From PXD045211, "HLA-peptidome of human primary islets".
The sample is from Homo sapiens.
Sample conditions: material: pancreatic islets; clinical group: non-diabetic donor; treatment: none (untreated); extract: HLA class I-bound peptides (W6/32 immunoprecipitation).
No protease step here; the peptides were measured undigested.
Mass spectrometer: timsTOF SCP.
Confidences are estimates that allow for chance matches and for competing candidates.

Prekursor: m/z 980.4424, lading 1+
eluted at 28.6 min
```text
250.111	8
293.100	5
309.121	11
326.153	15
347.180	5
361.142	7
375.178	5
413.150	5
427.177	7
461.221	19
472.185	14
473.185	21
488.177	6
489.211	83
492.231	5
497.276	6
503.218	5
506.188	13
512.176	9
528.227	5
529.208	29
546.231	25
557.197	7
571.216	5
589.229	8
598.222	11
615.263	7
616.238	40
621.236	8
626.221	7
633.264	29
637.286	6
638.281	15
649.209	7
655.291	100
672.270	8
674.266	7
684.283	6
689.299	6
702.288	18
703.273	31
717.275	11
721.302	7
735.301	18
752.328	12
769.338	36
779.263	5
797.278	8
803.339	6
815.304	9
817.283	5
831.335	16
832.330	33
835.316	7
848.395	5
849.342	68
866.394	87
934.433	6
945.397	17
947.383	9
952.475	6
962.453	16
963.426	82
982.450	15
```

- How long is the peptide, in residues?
  Number of residues: 9.

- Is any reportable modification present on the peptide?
  Modifications to report: none.

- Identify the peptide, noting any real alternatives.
  1. NPNYGSSEL 99%

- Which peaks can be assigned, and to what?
  361.14 is int GSSE | 461.22 is a4 | 472.19 is b4-NH3 | 489.21 is b4 | 492.23 is y5 | 528.23 is b5-H2O | 529.21 is b5-NH3 | 546.23 is b5 | 616.24 is b6-NH3 | 633.26 is b6 | 637.29 is y6-H2O | 655.29 is y6 | 702.29 is b7-H2O | 703.27 is b7-NH3 | 769.34 is y7 | 831.34 is b8-H2O | 849.34 is b8 | 866.39 is y8